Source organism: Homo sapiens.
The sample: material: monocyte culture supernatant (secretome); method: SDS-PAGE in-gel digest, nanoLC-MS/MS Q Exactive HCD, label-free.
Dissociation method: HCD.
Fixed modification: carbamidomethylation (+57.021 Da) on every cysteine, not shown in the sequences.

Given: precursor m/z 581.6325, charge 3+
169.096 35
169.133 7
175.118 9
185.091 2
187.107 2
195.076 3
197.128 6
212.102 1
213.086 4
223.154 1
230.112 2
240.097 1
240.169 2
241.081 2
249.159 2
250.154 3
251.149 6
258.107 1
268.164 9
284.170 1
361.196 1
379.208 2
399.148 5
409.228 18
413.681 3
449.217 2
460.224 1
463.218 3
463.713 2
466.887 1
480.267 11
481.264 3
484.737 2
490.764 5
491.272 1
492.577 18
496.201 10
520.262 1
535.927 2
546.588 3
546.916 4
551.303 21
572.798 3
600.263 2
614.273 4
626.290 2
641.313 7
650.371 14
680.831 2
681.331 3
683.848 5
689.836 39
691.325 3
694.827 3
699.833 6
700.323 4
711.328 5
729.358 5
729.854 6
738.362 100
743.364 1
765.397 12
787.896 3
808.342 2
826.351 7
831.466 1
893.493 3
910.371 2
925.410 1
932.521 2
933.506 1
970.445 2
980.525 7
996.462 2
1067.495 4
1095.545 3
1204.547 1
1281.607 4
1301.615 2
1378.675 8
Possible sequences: {"APVPPGEDSKDVAAPHR": "99%"}
Formula: C75H119N23O25
Calculated monoisotopic mass: 1741.8747 Da
Precursor mass error: +0.5 ppm
Share of listed intensity explained: 76%
Cleavages seen: 13 of 16
Protein: Interleukin-6 (IL6, P05231)
Protein positions: 28-44
Taxon: Homo sapiens
Precursor neutral mass: 1741.876 Da
Order not fixed by the main ion series: A1-P2, G6-E7, P15-H16
Assigned peaks:
m/z 169.096: b2
m/z 169.133: int PV-CO
m/z 175.118: y1
m/z 197.128: int PV
m/z 240.169: a3
m/z 250.154: b3-H2O
m/z 268.164: b3
m/z 399.148: int PGED
m/z 409.228: y3
m/z 480.267: y4
m/z 490.764: y9++
m/z 492.577: y14+++
m/z 496.201: int PPGED
m/z 551.303: y5
m/z 614.273: int PGEDSK
m/z 641.313: y12++
m/z 650.371: y6
m/z 680.831: y13-H2O++
m/z 681.331: y13-H2O++ 13C
m/z 689.836: y13++
m/z 729.358: y14-H2O++
m/z 729.854: y14-NH3++
m/z 738.362: y14++
m/z 765.397: y7
m/z 787.896: y15++
m/z 893.493: y8
m/z 980.525: y9
m/z 1095.545: y10
m/z 1281.607: y12
m/z 1378.675: y13